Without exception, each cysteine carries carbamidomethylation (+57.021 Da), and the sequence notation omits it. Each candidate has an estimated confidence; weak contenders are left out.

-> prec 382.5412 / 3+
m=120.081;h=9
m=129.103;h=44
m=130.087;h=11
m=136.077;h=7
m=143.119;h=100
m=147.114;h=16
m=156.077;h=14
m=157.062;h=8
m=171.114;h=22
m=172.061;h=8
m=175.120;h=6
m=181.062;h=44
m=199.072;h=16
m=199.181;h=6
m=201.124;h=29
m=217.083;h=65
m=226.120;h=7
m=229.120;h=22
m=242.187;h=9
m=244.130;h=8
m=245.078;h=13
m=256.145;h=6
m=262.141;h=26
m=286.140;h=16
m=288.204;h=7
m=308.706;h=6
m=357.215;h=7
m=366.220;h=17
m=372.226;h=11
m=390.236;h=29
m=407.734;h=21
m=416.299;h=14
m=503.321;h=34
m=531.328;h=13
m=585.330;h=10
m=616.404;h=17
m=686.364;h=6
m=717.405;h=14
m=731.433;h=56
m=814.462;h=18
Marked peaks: y1 +K at 147.114, y2 +D at 262.141, y3 +K at 390.236, y4 +L at 503.321, y5 +L at 616.404, y5++ at 308.706, y6 +D at 731.433, y6++ at 366.220, b2 +DE at 245.078, y1-H2O at 129.103, y1-NH3 at 130.087, y2-H2O at 244.130, y3-H2O at 372.226, y6-H2O++ at 357.215, a2 at 217.083, int GID at 286.140
ID: DEGIDLLKDK - high
Elemental formula: C49H84N12O19 | Calculated monoisotopic mass: 1144.5976 Da | Share of listed intensity explained: 48% | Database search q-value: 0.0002 | Observed mass: 1144.602 Da

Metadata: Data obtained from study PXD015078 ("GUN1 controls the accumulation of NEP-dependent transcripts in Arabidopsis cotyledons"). The sample material stems from Arabidopsis thaliana. Sample conditions: strain: Col-0; genotype: wild type; material: seedlings (cotyledons); treatment: none (no lincomycin); time: 6 days after sowing; extract: soluble protein fraction. Cleaved with trypsin. Instrument used: Q Exactive.